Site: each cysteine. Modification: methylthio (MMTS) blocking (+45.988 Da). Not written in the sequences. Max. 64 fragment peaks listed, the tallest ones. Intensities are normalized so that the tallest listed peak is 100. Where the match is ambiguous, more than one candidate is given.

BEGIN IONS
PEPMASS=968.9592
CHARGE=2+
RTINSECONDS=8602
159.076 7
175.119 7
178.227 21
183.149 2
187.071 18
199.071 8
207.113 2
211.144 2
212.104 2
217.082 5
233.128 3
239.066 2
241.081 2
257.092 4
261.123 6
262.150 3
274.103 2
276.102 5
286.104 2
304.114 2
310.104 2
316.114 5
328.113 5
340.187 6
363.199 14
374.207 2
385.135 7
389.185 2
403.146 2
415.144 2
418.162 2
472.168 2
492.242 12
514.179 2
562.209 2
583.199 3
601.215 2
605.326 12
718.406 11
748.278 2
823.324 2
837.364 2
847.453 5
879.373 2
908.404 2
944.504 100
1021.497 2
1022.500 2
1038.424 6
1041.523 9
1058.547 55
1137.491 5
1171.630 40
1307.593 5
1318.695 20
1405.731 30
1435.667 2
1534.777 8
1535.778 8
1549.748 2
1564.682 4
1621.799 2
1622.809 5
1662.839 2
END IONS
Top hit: GEESESFLNPELLETSR
Est. probability: 0.99
Other possibilities: none in contention
PTMs: none
Molecular formula: C82H129N21O33
Calculated mass: 1935.9062 Da
Error: -1.2 ppm
Share of listed intensity explained: 78%
Bond coverage: 15 of 16
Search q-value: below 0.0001
Organism: Mus musculus
Observed mass: 1935.904 Da
Annotation:
944.50  y8
1058.55  y9
1171.63  y10
1405.73  y12
1318.70  y11
187.07  b2
363.20  y3
605.33  y5
492.24  y4
718.41  y6
1041.52  y9-NH3
199.07  internal ES-H2O
1535.78  y13 iso1
1534.78  y13
175.12  y1
159.08  a2
385.14  b4-H2O
340.19  internal PEL
316.11  b3
847.45  y7
217.08  internal ES
262.15  y2
286.10  internal SES-H2O
304.11  internal SES
1621.80  y14
514.18  b5-H2O
748.28  b7-H2O
403.15  b4
601.22  b6-H2O
879.37  b8
212.10  internal NP

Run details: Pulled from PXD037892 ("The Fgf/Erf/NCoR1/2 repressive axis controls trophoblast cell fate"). In terms of species, the sample is from Mus musculus. Recorded for this sample: strain: TSGFP trophoblast stem cell line; material: trophoblast stem cells; genotype: Tbl1x-3xFlag overexpression; treatment: PD0325901; dose: 3 µM; extract: anti-FLAG co-immunoprecipitation of nuclear extract, on-bead digest; method: Orbitrap Fusion Lumos. The protein sample was treated with trypsin for digestion. How were the ions fragmented? By HCD.